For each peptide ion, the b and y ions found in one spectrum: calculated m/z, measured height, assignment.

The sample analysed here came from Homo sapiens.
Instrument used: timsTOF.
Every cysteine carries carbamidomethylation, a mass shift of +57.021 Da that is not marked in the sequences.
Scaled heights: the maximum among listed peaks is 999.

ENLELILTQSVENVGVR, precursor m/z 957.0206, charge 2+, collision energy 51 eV
244.09 625 b2
357.18 463 b3
430.28 536 y4
486.22 731 b4
544.32 219 y5
599.30 837 b5
673.36 853 y6
712.39 447 b6
772.43 382 y7
825.47 349 b7
859.46 552 y8
987.52 447 y9
1054.58 544 b9
1088.57 999 y10
1201.65 682 y11
1314.74 235 y12
1427.82 487 y13

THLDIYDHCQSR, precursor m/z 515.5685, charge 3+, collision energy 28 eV
239.11 486 b2
262.15 312 y2
344.15 652 y5++
352.20 444 b3
390.21 597 y3
467.22 153 b4
483.20 964 y7++
539.74 368 y8++
550.24 590 y4
578.25 375 b9++
580.31 680 b5
597.25 721 y9++
653.80 624 y10++
687.30 680 y5
802.33 999 y6
858.40 611 b7
965.39 506 y7
1078.47 493 y8
1193.50 160 y9

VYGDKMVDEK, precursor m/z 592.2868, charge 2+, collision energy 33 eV
276.16 374 y2
490.25 999 y4
621.29 398 y5
694.32 463 b6
749.39 211 y6
908.42 398 b8
921.43 544 y8
1084.50 699 y9

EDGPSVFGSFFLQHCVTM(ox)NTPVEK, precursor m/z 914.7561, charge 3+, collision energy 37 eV
245.08 600 b2
399.15 209 b4
472.28 799 y4
585.25 608 b6
687.37 490 y6
732.32 754 b7
834.40 872 y7
860.41 717 y14++
935.45 999 y8
1005.97 627 y17++
1079.51 826 y18++
1129.04 400 y19++
1249.60 754 y22++
1331.61 218 y11

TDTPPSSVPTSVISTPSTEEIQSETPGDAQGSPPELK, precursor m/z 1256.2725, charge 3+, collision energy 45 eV
583.34 956 y5
785.37 999 b8
1149.04 250 y22++
1195.60 445 y12
1296.64 869 y13
1470.73 261 b15
1491.72 782 y29++